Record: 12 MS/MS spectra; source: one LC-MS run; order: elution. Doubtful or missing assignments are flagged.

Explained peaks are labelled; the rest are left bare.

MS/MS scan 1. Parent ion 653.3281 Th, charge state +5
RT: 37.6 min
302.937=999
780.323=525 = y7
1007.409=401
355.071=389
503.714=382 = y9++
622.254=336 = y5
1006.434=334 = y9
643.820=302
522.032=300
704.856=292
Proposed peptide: VDIHRKENSGAAEKPVTIHATPEGTSEAC(cam)R at M+2
Certainty: low

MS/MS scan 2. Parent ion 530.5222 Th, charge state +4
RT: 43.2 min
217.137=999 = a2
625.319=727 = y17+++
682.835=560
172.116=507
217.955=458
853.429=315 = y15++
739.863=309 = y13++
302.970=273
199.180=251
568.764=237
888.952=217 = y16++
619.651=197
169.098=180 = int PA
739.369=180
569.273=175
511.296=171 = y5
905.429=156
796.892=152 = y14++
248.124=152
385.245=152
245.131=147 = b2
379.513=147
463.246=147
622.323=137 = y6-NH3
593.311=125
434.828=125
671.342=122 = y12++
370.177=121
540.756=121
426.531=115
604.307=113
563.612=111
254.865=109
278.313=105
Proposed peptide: MLPALNHDRTAC(cam)VQGGLHK at M+1
Certainty: fairly high
Modified residues: carbamidomethylation on C12
Calculated mass: 2117.0622 Da
Protein: Methylcytosine dioxygenase TET2 (TET2, Q6N021)
Protein positions: 1800-1818
Organism: Homo sapiens

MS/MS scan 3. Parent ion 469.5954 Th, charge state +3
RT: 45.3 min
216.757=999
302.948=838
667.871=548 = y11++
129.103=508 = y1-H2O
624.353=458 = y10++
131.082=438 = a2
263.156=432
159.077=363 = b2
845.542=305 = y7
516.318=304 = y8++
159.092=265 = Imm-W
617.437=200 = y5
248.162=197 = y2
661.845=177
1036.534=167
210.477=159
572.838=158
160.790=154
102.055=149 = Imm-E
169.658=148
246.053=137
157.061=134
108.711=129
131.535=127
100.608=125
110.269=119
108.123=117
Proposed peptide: ASSEWDIKKLTK at M+1
Certainty: high
Modified residues: none
Calculated mass: 1404.7613 Da
Protein: A-kinase anchor protein 11 (AKAP11, Q9UKA4)
Protein positions: 1111-1122
Organism: Homo sapiens

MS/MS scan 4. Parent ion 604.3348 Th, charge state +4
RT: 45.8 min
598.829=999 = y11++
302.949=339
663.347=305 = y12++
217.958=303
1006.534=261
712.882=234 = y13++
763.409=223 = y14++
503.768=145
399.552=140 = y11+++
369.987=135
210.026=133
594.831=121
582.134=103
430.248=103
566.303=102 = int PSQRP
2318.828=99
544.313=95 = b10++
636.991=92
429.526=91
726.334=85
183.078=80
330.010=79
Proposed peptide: GSMKKIEITVEPSQRPGTAINR at M+2
Certainty: low

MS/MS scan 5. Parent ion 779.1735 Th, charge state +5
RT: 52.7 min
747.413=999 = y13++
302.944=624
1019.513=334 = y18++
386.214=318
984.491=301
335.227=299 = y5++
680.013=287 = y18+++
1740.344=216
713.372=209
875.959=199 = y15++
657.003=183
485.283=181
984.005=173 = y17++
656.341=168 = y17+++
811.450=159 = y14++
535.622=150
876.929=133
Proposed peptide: SEATQEQYTESEEQLVASEEQPSQDGKPDLPKRR at M+2
Certainty: low

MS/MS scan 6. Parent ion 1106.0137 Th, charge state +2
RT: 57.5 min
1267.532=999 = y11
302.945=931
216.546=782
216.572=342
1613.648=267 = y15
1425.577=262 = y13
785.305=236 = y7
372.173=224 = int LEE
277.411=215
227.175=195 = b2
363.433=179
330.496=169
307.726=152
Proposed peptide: LLLEETSSAPQEQYGECGEK
Certainty: fairly high
Modified residues: none
Calculated mass: 2210.0049 Da
Mass error: +3.6 ppm
Protein: Histone acetyltransferase KAT6A (KAT6A, Q92794)
Protein positions: 886-905
Organism: Homo sapiens

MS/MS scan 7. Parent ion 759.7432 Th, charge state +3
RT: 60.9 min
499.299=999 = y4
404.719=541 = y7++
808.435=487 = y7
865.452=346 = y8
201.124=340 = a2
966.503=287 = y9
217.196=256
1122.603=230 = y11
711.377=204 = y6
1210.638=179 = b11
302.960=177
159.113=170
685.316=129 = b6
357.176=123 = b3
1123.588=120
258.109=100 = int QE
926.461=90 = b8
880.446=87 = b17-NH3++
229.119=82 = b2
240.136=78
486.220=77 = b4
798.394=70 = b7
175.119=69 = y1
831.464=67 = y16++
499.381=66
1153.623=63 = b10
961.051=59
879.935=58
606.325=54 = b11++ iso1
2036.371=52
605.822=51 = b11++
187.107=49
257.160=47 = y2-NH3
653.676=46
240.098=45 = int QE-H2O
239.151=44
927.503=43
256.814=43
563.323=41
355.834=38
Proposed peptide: DIQEQALQKVGVTGPPDPQVR at M+2
Certainty: high
Modified residues: none
Calculated mass: 2274.1968 Da
Protein: Histone acetyltransferase KAT6A (KAT6A, Q92794)
Protein positions: 487-507
Organism: Homo sapiens

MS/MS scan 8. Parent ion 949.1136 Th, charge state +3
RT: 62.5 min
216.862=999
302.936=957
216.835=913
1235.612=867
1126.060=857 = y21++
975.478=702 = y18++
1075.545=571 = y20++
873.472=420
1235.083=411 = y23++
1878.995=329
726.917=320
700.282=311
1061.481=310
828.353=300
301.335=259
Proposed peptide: SC(cam)QSMTSLFSNTVSPTQDGTSSLPRR at M+1
Certainty: low

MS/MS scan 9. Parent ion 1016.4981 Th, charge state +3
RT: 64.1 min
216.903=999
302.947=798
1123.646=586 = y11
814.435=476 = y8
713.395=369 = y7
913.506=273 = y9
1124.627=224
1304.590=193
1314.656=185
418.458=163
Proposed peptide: NSMSSLPTHSTSSSYQLDPLVTPVGPTSR at M+1
Certainty: low

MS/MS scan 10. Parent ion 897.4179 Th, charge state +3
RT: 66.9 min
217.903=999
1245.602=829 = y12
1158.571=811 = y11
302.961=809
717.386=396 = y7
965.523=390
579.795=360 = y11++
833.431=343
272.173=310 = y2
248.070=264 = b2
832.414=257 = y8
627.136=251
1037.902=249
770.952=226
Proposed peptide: SC(cam)QSMTSLFSNTVSPTQDGTSSLPR at M+2
Certainty: fairly high
Modified residues: carbamidomethylation on C2
Calculated mass: 2687.2167 Da
Protein: Tetratricopeptide repeat protein 28 (TTC28, Q96AY4)
Protein positions: 1359-1383
Organism: Homo sapiens

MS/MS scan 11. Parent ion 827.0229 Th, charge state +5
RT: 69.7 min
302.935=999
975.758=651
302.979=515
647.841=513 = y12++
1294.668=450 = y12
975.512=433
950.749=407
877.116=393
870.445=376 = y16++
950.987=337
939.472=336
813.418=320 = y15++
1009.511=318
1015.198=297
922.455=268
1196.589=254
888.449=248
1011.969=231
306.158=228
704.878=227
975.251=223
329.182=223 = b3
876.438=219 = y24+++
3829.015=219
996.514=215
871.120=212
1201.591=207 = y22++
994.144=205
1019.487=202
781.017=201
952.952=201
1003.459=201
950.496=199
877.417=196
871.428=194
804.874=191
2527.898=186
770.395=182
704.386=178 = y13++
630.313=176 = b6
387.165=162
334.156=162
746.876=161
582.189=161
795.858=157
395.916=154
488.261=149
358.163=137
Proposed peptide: LSQVSDSVSGQTVVDPKGYLTDLNSMIPTHGGDINDIKK at M+2
Certainty: low

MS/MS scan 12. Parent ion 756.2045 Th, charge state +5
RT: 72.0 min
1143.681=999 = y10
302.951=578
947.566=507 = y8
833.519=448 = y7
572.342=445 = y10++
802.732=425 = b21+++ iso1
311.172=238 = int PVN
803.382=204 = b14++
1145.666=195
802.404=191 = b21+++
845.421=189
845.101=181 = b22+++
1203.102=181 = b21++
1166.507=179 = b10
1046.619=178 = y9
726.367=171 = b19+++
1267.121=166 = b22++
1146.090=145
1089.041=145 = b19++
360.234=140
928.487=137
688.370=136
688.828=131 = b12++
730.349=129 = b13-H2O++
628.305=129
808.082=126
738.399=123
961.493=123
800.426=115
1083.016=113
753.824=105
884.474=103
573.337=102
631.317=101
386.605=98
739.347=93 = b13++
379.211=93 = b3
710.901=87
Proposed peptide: IQHGWKDGDEPLTQWKGTVLDQVPVNPSLYLIK at M+2
Certainty: fairly high
Modified residues: none
Calculated mass: 3773.9781 Da
Protein: Spindlin-3 (SPIN3, Q5JUX0)
Protein positions: 54-86
Organism: Homo sapiens

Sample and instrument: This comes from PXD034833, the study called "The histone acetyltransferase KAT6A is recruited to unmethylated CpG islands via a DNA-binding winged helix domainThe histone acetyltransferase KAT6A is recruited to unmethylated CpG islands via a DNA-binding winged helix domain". Sample source (organism): Homo sapiens. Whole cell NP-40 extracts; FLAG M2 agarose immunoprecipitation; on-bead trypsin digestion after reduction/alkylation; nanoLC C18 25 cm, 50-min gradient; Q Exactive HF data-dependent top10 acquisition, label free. Recorded for this sample: strain: HEK293; material: cells; extract: FLAG immunoprecipitation. enzyme=trypsin. Measured on Q Exactive HF (HCD).